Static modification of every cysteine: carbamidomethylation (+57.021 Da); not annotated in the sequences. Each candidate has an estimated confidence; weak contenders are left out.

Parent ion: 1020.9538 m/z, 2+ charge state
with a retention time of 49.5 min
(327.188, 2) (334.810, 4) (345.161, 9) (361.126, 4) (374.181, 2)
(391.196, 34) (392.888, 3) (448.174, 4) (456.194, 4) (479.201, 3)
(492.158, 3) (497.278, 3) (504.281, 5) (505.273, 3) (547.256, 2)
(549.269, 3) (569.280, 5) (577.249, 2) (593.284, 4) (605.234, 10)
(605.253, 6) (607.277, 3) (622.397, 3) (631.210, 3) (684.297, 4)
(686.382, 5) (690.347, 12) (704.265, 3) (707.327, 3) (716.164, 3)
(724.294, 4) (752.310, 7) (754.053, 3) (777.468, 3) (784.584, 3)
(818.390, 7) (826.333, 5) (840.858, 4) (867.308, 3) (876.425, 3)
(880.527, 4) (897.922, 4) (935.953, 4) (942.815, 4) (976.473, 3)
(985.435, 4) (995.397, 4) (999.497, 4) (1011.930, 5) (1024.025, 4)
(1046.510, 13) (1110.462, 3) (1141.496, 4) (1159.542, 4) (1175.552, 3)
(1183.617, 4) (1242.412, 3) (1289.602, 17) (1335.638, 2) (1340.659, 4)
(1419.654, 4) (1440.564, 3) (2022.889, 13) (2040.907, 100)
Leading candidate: ACLMEFNEDLQDALSER
Conf.: almost certain
Other contenders: -
Monoisotopic mass: 2039.8928 Da; Precursor error: +0.1 ppm; Intensity explained: 58%; Bond coverage: 10 of 16; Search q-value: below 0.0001; Protein match: UrcA family protein (CCNA_01185, A0A0H3C7I4); Position in protein: 80-96; Observed mass: 2039.893 Da; Stretches of unproven order: C2-L3, M4-E5, D9-L10, D12-A13, S15-R17
Peak labels:
m/z 391.20: y3
m/z 504.28: y4
m/z 690.35: y6
m/z 818.39: y7
m/z 1046.51: y9
m/z 1175.55: y10
m/z 1289.60: y11
m/z 985.44: y16^2
m/z 345.16: b3
m/z 605.23: b5
m/z 752.31: b6
m/z 995.40: b8
m/z 1419.65: y12-17
m/z 577.25: a5
m/z 1011.93: parent-18^2
m/z 2040.91: parent

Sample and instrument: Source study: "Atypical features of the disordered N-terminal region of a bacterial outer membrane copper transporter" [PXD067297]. The specimen is from Caulobacter vibrioides NA1000. Conditions of this sample: strain: NA1000; medium: PYE. Proteins were proteolysed with trypsin. Note that the instrument was timsTOF Pro.